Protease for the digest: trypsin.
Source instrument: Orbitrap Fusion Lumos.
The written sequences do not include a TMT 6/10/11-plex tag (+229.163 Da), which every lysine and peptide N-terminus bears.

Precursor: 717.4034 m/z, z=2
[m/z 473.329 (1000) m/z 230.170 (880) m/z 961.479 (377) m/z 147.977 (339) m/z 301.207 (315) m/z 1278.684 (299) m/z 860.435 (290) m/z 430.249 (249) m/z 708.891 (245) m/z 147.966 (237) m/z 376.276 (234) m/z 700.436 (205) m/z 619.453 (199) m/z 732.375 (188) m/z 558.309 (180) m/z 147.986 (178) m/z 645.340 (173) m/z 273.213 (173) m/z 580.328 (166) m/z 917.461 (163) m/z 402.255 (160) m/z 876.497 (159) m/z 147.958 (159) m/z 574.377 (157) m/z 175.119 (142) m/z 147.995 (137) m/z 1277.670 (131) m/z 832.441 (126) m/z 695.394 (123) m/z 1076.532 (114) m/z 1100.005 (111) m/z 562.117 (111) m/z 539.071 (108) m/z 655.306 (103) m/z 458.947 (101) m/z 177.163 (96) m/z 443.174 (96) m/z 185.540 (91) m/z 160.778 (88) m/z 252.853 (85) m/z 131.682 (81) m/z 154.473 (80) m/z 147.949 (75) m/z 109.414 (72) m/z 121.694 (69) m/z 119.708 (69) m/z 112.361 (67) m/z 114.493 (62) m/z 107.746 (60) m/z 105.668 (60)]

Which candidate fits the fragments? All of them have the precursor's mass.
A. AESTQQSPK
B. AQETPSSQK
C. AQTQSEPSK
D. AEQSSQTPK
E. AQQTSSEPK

It's D: AEQSSQTPK.

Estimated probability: 99%
Peak identities: y1 at 376.276 | y2 at 473.329 | y3 at 574.377 | y6 at 876.497 | b1 at 301.207 | b2 at 430.249 | b3 at 558.309 | b4 at 645.340 | b5 at 732.375 | b6 at 860.435 | b7 at 961.479 | a1 at 273.213 | a2 at 402.255 | a6 at 832.441 | precursor-17^2 at 708.891 | whole tag at 230.170